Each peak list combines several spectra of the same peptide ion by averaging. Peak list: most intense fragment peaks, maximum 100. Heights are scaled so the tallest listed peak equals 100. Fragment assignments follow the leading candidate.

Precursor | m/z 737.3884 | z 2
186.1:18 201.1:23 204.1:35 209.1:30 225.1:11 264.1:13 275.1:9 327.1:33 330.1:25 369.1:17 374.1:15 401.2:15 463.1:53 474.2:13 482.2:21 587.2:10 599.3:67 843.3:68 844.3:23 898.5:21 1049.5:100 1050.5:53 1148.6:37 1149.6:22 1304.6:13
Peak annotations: y2-H2O (186.1) | y2 (204.1) | y5 (463.1) | b5 (482.2) | b9 (898.5) | y11 (1049.5) | y11 M+1 (1050.5) | y12 (1148.6) | y12 M+1 (1149.6)
Candidate peptides:
  TSHVGFGLVLGSDGK (strong)
PTMs: none
Calculated monoisotopic mass: 1472.7623 Da

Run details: organism=Zea mays. Fragmentation by HCD. The fragment scans are low resolution (about ±0.5 m/z).